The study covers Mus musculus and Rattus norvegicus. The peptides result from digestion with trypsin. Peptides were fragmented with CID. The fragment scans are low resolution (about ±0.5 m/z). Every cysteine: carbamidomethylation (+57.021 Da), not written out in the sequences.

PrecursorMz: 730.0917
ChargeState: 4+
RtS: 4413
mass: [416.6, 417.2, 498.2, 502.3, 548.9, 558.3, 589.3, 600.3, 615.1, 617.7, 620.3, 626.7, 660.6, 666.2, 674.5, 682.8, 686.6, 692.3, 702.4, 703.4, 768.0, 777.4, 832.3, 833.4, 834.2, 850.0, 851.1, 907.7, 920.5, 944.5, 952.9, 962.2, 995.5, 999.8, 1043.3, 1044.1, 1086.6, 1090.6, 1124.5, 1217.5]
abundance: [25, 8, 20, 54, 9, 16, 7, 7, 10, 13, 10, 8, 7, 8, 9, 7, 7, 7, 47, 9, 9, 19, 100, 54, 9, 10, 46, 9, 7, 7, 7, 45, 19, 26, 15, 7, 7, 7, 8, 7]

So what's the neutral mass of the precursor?
It comes to 2916.338 Da, via (m/z − 1.00728) × 4.

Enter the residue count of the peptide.
Length: 25 residues.

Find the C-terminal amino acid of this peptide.
R = arginine.

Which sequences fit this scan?
FLCPAIMSPSLFGLMQEYPDEQTSR [0.99]

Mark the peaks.
  498.2 y8++
  589.3 b5
  620.3 y5
  682.8 b12++
  692.3 y11++
  702.4 b6 or b13-H2O++
  768.0 b14++
  777.4 y13++
  832.3 y7
  851.1 y14++
  907.7 y15++
  920.5 b8
  952.9 b17-H2O++
  962.2 b17++
  995.5 y8
  999.8 y17++
  1043.3 b18++ or y18++
  1086.6 b10-H2O
  1124.5 y9
  1217.5 b11

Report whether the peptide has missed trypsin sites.
There are none.

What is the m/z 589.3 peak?
m/z 589.3 corresponds to b5, i.e. the first 5 residues (FLCPA), charge 1+.

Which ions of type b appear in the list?
b5, b8, b11, b12, b14 and b17.

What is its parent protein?
Ras/Rap GTPase-activating protein SynGAP (Syngap1, F6SEU4, Mus musculus), residues 597 to 621 (shared; other genes: 1).